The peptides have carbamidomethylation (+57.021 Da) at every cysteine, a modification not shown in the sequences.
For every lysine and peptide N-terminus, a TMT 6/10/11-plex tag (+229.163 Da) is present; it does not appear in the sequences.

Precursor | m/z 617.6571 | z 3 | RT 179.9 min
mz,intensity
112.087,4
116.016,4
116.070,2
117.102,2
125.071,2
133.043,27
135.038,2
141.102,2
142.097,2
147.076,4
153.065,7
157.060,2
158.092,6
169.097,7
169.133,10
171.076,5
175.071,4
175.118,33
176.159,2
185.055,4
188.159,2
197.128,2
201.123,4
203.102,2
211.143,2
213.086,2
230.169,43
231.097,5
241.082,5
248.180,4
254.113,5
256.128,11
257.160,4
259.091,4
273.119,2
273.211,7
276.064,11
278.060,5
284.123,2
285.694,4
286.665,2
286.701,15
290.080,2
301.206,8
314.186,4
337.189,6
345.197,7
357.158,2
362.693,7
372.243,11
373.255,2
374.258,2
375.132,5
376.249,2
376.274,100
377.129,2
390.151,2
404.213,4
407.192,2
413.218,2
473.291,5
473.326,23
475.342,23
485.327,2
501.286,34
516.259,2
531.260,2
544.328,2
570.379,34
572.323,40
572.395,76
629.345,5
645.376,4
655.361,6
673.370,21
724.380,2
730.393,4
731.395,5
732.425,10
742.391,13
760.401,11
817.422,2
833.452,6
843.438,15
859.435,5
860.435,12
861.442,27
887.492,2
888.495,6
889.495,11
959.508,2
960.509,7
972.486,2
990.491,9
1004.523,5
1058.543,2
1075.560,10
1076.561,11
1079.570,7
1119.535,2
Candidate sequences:
* AAEATSTEECPVK | firm
Modifications: only the fixed ones
Molecular formula: C72[13C]8H133N17[15N]2O28S
Error: -0.1 ppm
Cleavages seen: 12 of 12
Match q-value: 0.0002
Protein match: S1 motif domain-containing protein (CHLRE_12g490000v5, A0A2K3D261)
Precursor neutral mass: 1849.949 Da
Explained peaks: imm(C(cam)) (133.043); PV-CO internal (169.133); PV internal (197.128); TE-CO internal (203.102); TE-H2O internal (213.086); whole tag (230.169); TE internal (231.097); EE-H2O internal (241.082); EE internal (259.091); a(1)+ (273.211); y(3)++ (286.701); EC internal (290.080); b(1)+ (301.206); CPV internal (357.158); b(2)+ (372.243); y(1)+ (376.274); a(3)+ (473.291); y(2)+ (475.342); b(3)+ (501.286); a(4)+ (544.328); b(4)+ (572.323); y(3)+ (572.395); a(5)+ (645.376); b(5)-H2O+ (655.361); b(5)+ (673.370); y(4)+ (732.425); b(6)-H2O+ (742.391); b(6)+ (760.401); a(7)+ (833.452); b(7)-H2O+ (843.438); b(7)+ (861.442); b(8)-H2O+ (972.486); b(8)+ (990.491); b(9)+ (1119.535)

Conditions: Species: Chlamydomonas reinhardtii. Sample details: method: TMT 6-plex, Q Exactive Plus. Protein cleavage by trypsin. Peptide fragmentation: HCD.